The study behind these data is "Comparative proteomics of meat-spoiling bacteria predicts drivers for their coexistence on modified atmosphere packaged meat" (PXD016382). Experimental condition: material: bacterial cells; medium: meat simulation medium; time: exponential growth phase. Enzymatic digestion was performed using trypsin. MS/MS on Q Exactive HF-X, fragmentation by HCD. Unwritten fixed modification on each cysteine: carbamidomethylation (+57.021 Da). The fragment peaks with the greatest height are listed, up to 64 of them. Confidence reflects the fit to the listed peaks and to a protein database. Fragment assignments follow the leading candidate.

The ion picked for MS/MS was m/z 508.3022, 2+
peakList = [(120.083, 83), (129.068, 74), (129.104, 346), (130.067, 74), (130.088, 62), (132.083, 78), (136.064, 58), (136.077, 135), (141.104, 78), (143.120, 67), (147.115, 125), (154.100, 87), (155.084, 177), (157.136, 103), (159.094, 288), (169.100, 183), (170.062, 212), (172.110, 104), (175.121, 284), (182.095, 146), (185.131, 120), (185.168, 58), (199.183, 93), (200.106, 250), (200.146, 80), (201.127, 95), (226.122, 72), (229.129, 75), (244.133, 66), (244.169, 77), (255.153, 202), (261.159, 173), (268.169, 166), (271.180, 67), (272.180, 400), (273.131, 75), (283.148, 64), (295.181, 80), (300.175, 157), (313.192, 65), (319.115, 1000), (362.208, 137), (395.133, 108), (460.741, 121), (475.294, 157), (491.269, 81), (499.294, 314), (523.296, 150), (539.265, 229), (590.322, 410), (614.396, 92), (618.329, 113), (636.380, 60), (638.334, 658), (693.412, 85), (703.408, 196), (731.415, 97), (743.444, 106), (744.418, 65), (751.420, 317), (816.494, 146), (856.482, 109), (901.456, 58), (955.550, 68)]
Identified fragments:
ion	m/z
y1-H2O	129.104
y1-NH3	130.088
y1	147.115
a2	172.110
b2-H2O	182.095
b2	200.106
y2-NH3	244.133
y2	261.159
b3-H2O	295.181
b3	313.192
y3	362.208
y4	475.294
p-H2O^2+	499.294
b5-H2O	523.296
y5	590.322
b6-H2O	636.380
y6	703.408
y7	816.494
Assignment: QALIDLTNK
How sure: 99%
Other contenders: nothing close
Chemical formula: C44H78N12O15; Theoretical neutral mass: 1014.5710 Da; Backbone bonds with an ion: 7 of 8; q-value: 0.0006; Stretches of unproven order: Q1-A2